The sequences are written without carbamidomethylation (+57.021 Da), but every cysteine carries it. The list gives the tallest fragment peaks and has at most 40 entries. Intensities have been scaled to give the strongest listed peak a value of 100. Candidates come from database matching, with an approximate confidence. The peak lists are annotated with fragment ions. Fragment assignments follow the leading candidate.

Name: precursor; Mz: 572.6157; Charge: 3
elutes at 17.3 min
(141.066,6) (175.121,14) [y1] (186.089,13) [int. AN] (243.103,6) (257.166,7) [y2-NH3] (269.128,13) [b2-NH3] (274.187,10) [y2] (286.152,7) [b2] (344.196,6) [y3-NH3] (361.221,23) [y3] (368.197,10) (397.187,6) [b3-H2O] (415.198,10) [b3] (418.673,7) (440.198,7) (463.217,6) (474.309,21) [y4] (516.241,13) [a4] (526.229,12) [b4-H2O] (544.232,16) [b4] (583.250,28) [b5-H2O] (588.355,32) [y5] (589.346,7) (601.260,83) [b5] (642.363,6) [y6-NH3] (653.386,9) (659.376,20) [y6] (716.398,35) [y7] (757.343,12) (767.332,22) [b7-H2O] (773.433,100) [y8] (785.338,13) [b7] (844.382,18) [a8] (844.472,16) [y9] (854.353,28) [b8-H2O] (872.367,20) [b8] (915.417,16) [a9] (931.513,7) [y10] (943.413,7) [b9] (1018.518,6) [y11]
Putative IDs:
  EREEGPSSAGGANLSVR (high)
Modifications: none
Formula: C68H114N24O28
Calculated mass: 1714.8234 Da
Error: +1.1 ppm
Share of listed intensity explained: 90%
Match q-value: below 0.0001
Residues whose order the peaks leave open: E1-R2

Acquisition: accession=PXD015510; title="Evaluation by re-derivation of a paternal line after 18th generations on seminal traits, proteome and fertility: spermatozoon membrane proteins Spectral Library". The sample is from Oryctolagus cuniculus cuniculus. Conditions of this sample: strain: paternal line R; material: spermatozoa. Digest: trypsin. Instrument used: TripleTOF 5600.